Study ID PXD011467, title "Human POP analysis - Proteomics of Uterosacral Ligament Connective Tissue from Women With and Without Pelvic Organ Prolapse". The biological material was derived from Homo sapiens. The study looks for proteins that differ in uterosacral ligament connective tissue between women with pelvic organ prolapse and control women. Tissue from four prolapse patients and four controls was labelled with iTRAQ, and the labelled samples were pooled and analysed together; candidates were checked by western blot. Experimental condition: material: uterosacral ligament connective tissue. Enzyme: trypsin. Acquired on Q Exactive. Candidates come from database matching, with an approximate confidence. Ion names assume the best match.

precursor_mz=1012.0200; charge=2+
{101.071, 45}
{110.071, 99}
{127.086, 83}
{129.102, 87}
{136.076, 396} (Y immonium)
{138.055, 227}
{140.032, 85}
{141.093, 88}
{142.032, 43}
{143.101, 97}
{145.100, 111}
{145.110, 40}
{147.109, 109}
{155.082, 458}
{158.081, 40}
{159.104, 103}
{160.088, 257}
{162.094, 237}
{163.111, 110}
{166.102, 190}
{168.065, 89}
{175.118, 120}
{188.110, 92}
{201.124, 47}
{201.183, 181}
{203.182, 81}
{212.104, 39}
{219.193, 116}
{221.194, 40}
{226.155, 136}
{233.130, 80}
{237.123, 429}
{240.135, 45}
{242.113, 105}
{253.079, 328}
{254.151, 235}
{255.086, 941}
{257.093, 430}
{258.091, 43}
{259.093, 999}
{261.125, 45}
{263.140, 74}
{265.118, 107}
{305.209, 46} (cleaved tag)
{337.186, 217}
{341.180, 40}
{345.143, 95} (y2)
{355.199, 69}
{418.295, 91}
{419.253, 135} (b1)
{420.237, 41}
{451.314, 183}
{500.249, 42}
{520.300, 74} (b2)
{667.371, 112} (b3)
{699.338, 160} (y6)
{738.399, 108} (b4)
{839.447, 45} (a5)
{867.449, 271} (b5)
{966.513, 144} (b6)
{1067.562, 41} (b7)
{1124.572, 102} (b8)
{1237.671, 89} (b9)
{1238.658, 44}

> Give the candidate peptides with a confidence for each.
[+304.2054]-NTFAEVTGLSPGVTYY [very high]

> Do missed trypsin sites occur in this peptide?
Missed cleavages: none.

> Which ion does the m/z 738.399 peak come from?
m/z 738.399: b4, the first 4 residues (NTFA), charge 1+.

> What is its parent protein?
Fibronectin (FN1, P02751), residues 959 to 974.

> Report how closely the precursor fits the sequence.
The calculated value is m/z 1012.0199, and the resulting error is +0.1 ppm.